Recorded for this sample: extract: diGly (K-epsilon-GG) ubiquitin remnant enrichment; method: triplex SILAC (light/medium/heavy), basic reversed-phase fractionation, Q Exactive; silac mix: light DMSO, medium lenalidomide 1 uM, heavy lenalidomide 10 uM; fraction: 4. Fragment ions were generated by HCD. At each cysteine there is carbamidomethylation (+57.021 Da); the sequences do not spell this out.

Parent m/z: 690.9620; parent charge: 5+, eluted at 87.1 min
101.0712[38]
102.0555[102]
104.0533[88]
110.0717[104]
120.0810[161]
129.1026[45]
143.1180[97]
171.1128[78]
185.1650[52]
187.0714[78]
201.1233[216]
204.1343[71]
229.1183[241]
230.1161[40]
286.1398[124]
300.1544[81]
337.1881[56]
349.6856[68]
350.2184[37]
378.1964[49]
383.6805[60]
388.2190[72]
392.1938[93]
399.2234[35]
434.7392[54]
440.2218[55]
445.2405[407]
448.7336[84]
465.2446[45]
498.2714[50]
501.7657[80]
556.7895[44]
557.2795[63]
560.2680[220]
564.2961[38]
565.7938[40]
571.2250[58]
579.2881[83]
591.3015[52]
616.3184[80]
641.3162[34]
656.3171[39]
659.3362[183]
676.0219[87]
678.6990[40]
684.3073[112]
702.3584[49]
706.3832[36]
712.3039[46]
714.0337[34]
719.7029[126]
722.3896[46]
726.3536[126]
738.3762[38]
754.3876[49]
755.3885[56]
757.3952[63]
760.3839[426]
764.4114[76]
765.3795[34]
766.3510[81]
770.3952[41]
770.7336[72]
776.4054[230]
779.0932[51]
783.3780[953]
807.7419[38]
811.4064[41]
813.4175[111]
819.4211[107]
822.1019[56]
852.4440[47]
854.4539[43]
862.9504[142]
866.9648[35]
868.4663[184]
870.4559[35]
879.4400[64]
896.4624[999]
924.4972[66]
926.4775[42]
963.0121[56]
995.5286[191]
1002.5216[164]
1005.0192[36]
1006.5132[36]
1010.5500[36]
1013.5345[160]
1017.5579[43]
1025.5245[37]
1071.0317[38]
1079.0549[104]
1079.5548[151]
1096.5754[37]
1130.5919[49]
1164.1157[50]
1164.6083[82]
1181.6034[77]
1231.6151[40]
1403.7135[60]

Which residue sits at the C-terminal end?
L/I, leucine or isoleucine.

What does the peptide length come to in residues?
Residues: 33.

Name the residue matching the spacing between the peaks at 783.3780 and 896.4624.
Difference 113.0844, in line with leucine or isoleucine (L/I) (residue mass 113.0841).

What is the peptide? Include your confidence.
* VIHDNFGIVEGLMTTVHAITATQ[Deamidated]KTVDGPSGKL (probable, 90%)

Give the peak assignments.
{"Imm-E": 102.0555, "Imm-M": 104.0533, "Imm-H": 110.0717, "Imm-F": 120.0810, "GI-CO internal": 143.1180, "GI internal": 171.1128, "a2": 185.1650, "EG internal": 187.0714, "TV internal": 201.1233, "VE internal": 229.1183, "VEG internal": 286.1398, "EGL internal": 300.1544, "b3": 350.2184, "y8-NH3++": 378.1964, "b7-NH3++": 383.6805, "b7++": 392.1938, "GIVE internal": 399.2234, "b8-NH3++": 440.2218, "b8++": 448.7336, "b4": 465.2446, "b9++": 498.2714, "y11-H2O++": 556.7895, "y11-NH3++": 557.2795, "y11++": 565.7938, "b5": 579.2881, "b11++": 591.3015, "y12++": 616.3184, "y7-NH3": 656.3171, "y20+++": 676.0219, "y14++": 702.3584, "y21+++": 719.7029, "b6": 726.3536, "y8-NH3": 755.3885, "y22+++": 757.3952, "b7-H2O": 765.3795, "b7-NH3": 766.3510, "y23+++": 776.4054, "b7": 783.3780, "y24+++": 819.4211, "y25+++": 852.4440, "y17-NH3++": 854.4539, "y17++": 862.9504, "a8": 868.4663, "b8-NH3": 879.4400, "b8": 896.4624, "y19++": 963.0121, "b9": 995.5286, "y20-NH3++": 1005.0192, "y20++": 1013.5345, "y21++": 1079.0549, "y21++ M+1": 1079.5548, "y11": 1130.5919, "y23++": 1164.1157, "y23++ M+1": 1164.6083, "b11": 1181.6034, "y14": 1403.7135}

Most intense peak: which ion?
m/z 896.4624 is labelled b8, which refers to the first 8 residues (VIHDNFGI), charge 1+.

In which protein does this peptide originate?
Glyceraldehyde-3-phosphate dehydrogenase (GAPDH, P04406), residues 163 to 195.

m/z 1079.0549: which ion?
The signal at m/z 1079.0549 corresponds to y21++, namely the last 21 residues (MTTVHAITATQKTVDGPSGKL), charge 2+.